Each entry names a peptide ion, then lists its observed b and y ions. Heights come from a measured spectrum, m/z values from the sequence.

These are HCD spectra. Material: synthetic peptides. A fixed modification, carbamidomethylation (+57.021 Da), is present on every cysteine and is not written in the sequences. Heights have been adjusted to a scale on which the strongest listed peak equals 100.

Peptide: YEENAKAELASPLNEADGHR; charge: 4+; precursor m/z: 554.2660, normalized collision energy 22
1206.564 [1] = b11
1119.532 [2] = b10
1048.495 [1] = b9
935.411 [3] = b8
911.433 [1] = y8
830.397 [3] = b15^2
806.368 [1] = b7
798.349 [9] = y7
765.875 [3] = b14^2
740.363 [3] = y14^2
708.854 [5] = b13^2
704.844 [3] = y13^2
684.331 [36] = y19^3
652.312 [5] = b12^2
641.317 [100] = y18^3
640.323 [10] = y12^2
607.236 [4] = b5
603.786 [11] = b11^2
598.303 [12] = y17^3
583.781 [18] = y11^2
560.269 [11] = b10^2
555.263 [18] = y5
548.263 [28] = y10^2
536.609 [2] = y15^3
524.751 [5] = b9^2
504.746 [27] = y9^2
484.226 [13] = y4
468.209 [3] = b8^2
456.220 [1] = y8^2
427.218 [2] = y12^3
422.156 [3] = b3
403.688 [1] = b7^2
399.678 [10] = y7^2
389.523 [1] = y11^3
369.199 [6] = y3
368.169 [1] = b6^2
365.844 [2] = y10^3
342.657 [3] = y6^2
336.833 [2] = y9^3
293.113 [32] = b2
278.135 [3] = y5^2
242.617 [2] = y4^2
185.103 [1] = y3^2
175.119 [1] = y1

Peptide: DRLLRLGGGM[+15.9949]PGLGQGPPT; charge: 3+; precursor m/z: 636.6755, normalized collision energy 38
797.928 [49] = b16^2
769.417 [14] = b15^2
705.388 [24] = b14^2
676.877 [23] = b13^2
654.405 [2] = b5
620.335 [45] = b12^2
543.298 [59] = b10^2
498.303 [11] = b4
469.780 [14] = b9^2
385.219 [2] = b3
371.193 [13] = y4
327.706 [2] = b5^2
314.171 [100] = y3
272.135 [5] = b2
217.118 [74] = y2
120.066 [3] = y1

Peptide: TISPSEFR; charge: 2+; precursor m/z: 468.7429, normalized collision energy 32
835.431 [1] = y7
722.347 [100] = y6
635.315 [34] = y5
538.262 [11] = y4
451.230 [4] = y3
361.677 [9] = y6^2
322.187 [11] = y2
318.161 [20] = y5^2
302.171 [7] = b3
269.635 [1] = y4^2
215.139 [33] = b2
175.119 [13] = y1

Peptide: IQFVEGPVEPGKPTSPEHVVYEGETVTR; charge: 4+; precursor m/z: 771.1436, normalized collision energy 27
1800.876 [1] = y16
1515.744 [1] = y13
1297.640 [4] = y24^2
1289.648 [2] = y11
1233.119 [5] = y23^2
1204.608 [5] = y22^2
1156.082 [1] = y21^2
1153.589 [4] = b11
1152.589 [7] = y10
1106.548 [5] = y20^2
1053.521 [26] = y9
1042.026 [39] = y19^2
999.515 [2] = b9
993.500 [3] = y18^2
990.161 [3] = y27^3
965.489 [2] = b18^2
964.989 [2] = y17^2
954.453 [22] = y8
947.475 [92] = y26^3
900.942 [21] = y16^2
898.452 [29] = y25^3
896.959 [1] = b17^2
870.472 [3] = b8
869.431 [1] = b24^3
865.429 [42] = y24^3
852.415 [1] = y15^2
822.415 [41] = y23^3
807.409 [1] = b22^3
803.408 [15] = y22^3
801.892 [2] = y14^2
791.389 [9] = y7
771.404 [43] = b7
771.057 [3] = y21^3
758.376 [14] = y13^2
738.034 [1] = y20^3
710.041 [1] = b20^3
695.020 [12] = y19^3
677.018 [1] = b19^3
674.351 [3] = b6
662.347 [11] = y6
645.328 [9] = y11^2
643.995 [1] = b18^3
617.329 [3] = b5
605.325 [2] = y5
600.964 [1] = y16^3
488.287 [5] = b4
477.730 [1] = y8^2
476.283 [4] = y4
389.218 [29] = b3
276.167 [1] = y2
242.150 [100] = b2
175.119 [2] = y1

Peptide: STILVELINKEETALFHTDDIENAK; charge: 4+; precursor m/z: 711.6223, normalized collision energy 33
1302.632 [6] = y11
1240.715 [9] = b11
1189.548 [20] = y10
1165.579 [12] = y20^2
1101.058 [11] = y19^2
1044.516 [26] = y18^2
1042.480 [34] = y9
987.974 [38] = y17^2
930.952 [17] = y16^2
919.483 [5] = y24^3
905.421 [52] = y8
885.801 [37] = y23^3
866.905 [22] = y15^2
848.106 [87] = y22^3
810.411 [100] = y21^3
804.373 [28] = y7
802.384 [14] = y14^2
777.389 [53] = y20^3
737.862 [19] = y13^2
734.374 [24] = y19^3
696.680 [16] = y18^3
689.346 [12] = y6
687.338 [8] = y12^2
658.985 [17] = y17^3
651.820 [9] = y11^2
620.971 [5] = y16^3
595.278 [22] = y10^2
574.320 [23] = y5
521.744 [51] = y9^2
514.324 [4] = b5
461.235 [7] = y4
415.255 [24] = b4
332.193 [26] = y3
302.171 [45] = b3
218.150 [15] = y2
189.087 [65] = b2
147.113 [20] = y1

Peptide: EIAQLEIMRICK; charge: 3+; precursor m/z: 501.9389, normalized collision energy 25
1062.580 [2] = y8
949.496 [3] = y7
820.453 [4] = y6
707.369 [4] = y5
687.883 [2] = y11^2
684.356 [1] = b6
631.341 [100] = y10^2
599.337 [1] = b10^2
595.823 [35] = y9^2
576.329 [2] = y4
555.314 [1] = b5
531.794 [92] = y8^2
475.252 [30] = y7^2
442.230 [1] = b4
420.228 [1] = y3
410.730 [10] = y6^2
354.188 [2] = y5^2
314.171 [1] = b3
307.143 [2] = y2
288.668 [1] = y4^2
243.134 [8] = b2
147.113 [2] = y1

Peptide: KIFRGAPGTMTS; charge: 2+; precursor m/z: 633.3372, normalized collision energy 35
1137.572 [16] = y11
1059.577 [39] = b10
1024.488 [19] = y10
928.536 [49] = b9
877.420 [4] = y9
827.489 [25] = b8
673.414 [50] = b6
602.377 [6] = b5
593.260 [25] = y6
580.816 [19] = b11^2
545.356 [7] = b4
530.292 [26] = b10^2
464.772 [61] = b9^2
414.248 [9] = b8^2
338.138 [6] = y3
242.186 [9] = b2
207.098 [100] = y2
106.050 [19] = y1
104.052 [48] = imm(M)

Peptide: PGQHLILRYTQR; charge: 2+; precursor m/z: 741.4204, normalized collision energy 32
1307.722 [54] = b11
915.552 [19] = b8
692.894 [24] = y11^2
664.383 [24] = y10^2
646.367 [27] = b6
600.354 [38] = y9^2
567.289 [18] = y4
533.283 [47] = b5
420.199 [22] = b4
404.225 [18] = y3
283.140 [35] = b3
175.119 [100] = y1

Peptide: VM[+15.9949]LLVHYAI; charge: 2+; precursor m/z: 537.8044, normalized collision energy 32
975.533 [22] = y8
943.507 [9] = b8
872.470 [4] = b7
828.498 [50] = y7
715.414 [37] = y6
709.407 [37] = b6
602.330 [25] = y5
572.348 [17] = b5
503.261 [72] = y4
488.270 [7] = y8^2
473.279 [20] = b4
472.257 [4] = b8^2
436.739 [15] = b7^2
366.202 [7] = y3
360.195 [37] = b3
355.207 [56] = b6^2
247.111 [100] = b2
203.139 [18] = y2
132.102 [25] = y1

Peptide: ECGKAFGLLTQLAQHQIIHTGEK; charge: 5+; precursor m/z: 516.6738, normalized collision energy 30
1062.569 [10] = y9
925.510 [11] = y8
863.408 [12] = b8
858.973 [12] = y15^2
802.431 [50] = y14^2
797.452 [10] = y7
751.907 [31] = y13^2
687.878 [100] = y12^2
684.367 [14] = y6
631.336 [56] = y11^2
595.817 [10] = y10^2
572.985 [7] = y15^3
571.283 [30] = y5
535.290 [44] = y14^3
531.788 [25] = y9^2
501.607 [7] = y13^3
458.921 [15] = y12^3
434.225 [21] = y4
421.226 [6] = y11^3
333.177 [9] = y3
286.145 [9] = y5^2
147.113 [29] = y1

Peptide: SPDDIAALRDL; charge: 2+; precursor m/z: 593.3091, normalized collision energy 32
1098.579 [3] = y10
1001.526 [45] = y9
886.499 [26] = y8
771.472 [32] = y7
658.388 [100] = y6
599.267 [3] = b6
587.351 [37] = y5
549.793 [23] = y10^2
528.230 [8] = b5
527.762 [4] = b10^2
516.314 [13] = y4
415.146 [41] = b4
403.230 [9] = y3
300.119 [13] = b3
185.092 [16] = b2
132.102 [3] = y1

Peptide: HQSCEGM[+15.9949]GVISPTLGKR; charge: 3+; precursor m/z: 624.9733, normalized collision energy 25
1202.493 [2] = b11
1115.461 [12] = b10
1027.626 [9] = y10
1002.377 [41] = b9
903.308 [42] = b8
871.536 [100] = y8
868.427 [17] = y16^2
846.287 [17] = b7
804.398 [35] = y15^2
758.452 [81] = y7
699.252 [13] = b6
671.420 [60] = y6
642.230 [6] = b5
601.750 [18] = b11^2
574.367 [3] = y5
558.234 [14] = b10^2
514.317 [9] = y10^2
501.692 [52] = b9^2
485.806 [2] = y9^2
452.158 [39] = b8^2
436.272 [26] = y8^2
423.647 [19] = b7^2
379.730 [26] = y7^2
360.235 [6] = y3
350.129 [2] = b6^2
336.214 [21] = y6^2
266.125 [17] = b2
175.119 [3] = y1

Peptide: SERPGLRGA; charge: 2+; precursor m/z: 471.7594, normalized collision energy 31
640.341 [13] = b6
570.336 [100] = y6
473.283 [8] = y5
398.725 [17] = b7^2
373.183 [33] = b3
363.722 [36] = y7^2
285.672 [11] = y6^2
217.082 [24] = b2
147.076 [6] = y2

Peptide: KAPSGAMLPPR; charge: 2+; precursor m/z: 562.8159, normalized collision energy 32
996.530 [25] = y10
925.492 [88] = y9
853.460 [1] = b9
828.440 [37] = y8
756.407 [3] = b8
741.408 [27] = y7
684.386 [6] = y6
643.323 [1] = b7
613.349 [16] = y5
498.768 [13] = y10^2
482.309 [13] = y4
463.250 [100] = y9^2
369.224 [35] = y3
272.172 [3] = y2
200.139 [15] = b2
175.119 [10] = y1